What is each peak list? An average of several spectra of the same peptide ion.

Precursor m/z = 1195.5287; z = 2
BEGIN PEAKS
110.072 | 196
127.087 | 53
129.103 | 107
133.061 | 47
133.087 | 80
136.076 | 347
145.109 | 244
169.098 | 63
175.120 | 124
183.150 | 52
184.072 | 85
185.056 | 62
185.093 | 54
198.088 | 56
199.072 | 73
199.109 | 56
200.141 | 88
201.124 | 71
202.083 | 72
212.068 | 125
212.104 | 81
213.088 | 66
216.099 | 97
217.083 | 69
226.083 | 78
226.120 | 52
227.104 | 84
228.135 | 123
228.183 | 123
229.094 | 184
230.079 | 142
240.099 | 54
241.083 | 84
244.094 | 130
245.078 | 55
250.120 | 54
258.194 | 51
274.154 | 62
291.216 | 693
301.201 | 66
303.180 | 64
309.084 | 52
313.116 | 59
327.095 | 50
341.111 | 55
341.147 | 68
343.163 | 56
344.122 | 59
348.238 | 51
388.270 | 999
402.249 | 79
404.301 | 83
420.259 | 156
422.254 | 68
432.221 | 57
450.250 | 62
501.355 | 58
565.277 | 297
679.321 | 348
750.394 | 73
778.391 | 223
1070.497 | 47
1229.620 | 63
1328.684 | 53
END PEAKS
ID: [+144.1021]-GTFDNVYEES[+79.9663]C[+57.0215]ESFLPK[+144.1021] (prob. 50%); [+144.1021]-GTFDNVYEESC[+57.0215]ES[+79.9663]FLPK[+144.1021] (prob. 45%)
Assigned peaks, assuming the first:
m/z 136.076: imm. Y
m/z 145.109: intact tag
m/z 199.072: internal ES-18
m/z 202.083: internal DN-28
m/z 217.083: internal ES
m/z 230.079: internal DN
m/z 291.216: y1
m/z 303.180: b2
m/z 388.270: y2
m/z 422.254: a3
m/z 450.250: b3
m/z 501.355: y3
m/z 565.277: b4
m/z 679.321: b5
m/z 750.394: a6
m/z 778.391: b6
m/z 1070.497: b8

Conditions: Taxonomy: Plasmodium falciparum. Tandem mass spectra were obtained by HCD.